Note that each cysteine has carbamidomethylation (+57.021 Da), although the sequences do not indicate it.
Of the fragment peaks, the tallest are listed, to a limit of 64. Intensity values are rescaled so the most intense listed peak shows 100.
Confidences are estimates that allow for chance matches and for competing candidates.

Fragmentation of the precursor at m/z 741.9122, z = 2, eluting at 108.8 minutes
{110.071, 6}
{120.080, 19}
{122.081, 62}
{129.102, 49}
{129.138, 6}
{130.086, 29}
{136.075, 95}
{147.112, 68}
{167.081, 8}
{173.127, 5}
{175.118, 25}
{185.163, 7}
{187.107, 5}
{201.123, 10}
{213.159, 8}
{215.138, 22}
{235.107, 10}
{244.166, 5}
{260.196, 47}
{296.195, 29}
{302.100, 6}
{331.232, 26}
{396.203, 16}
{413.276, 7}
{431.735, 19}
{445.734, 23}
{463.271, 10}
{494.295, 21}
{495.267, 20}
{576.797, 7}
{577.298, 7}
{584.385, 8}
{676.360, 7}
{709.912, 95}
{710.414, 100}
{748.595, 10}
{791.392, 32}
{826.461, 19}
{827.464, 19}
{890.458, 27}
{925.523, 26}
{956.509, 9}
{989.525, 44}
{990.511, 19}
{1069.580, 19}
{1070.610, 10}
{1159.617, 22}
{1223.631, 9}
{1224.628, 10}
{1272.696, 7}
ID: KTVTVM(ox)DVVYALK
Estimated probability: 0.98
PTMs: oxidation on M6 | Calculated mass: 1481.8164 Da | Precursor mass error: -4.4 ppm
Fragment matches:
| m/z | ion |
|---|---|
| 147.112 | y1 +K |
| 260.196 | y2 +L |
| 331.232 | y3 +A |
| 494.295 | y4 +Y |
| 676.360 | b6 |
| 791.392 | b7 +D |
| 396.203 | b7++ |
| 890.458 | b8 +V |
| 445.734 | b8++ |
| 989.525 | b9 +V |
| 495.267 | b9++ |
| 576.797 | b10++ +Y |
| 1223.631 | b11 +A |
| 129.102 | y1-H2O |
| 130.086 | y1-NH3 |
| 826.461 | b8-CH4SO |
| 709.912 | precursor-CH4SO++ |
| 173.127 | int TV-CO |
| 201.123 | int TV |
| 235.107 | int YA |
| 136.075 | imm. Y |
| 577.298 | b10++ isotope |
| 710.414 | precursor-CH4SO++ isotope |
| 827.464 | b8-CH4SO isotope |
| 1224.628 | b11 isotope |

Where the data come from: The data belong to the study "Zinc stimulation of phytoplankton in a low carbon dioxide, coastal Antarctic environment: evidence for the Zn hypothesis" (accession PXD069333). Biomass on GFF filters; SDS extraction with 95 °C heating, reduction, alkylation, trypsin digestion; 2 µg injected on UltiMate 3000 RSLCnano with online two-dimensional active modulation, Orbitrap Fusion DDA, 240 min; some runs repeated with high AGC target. Sample details: organism: marine phytoplankton community (marine metagenome); material: seawater particulate biomass on GFF filter; setting: coastal Antarctic surface ocean, shipboard incubation. Digestion of the proteins employed trypsin. Data acquired on Orbitrap Fusion.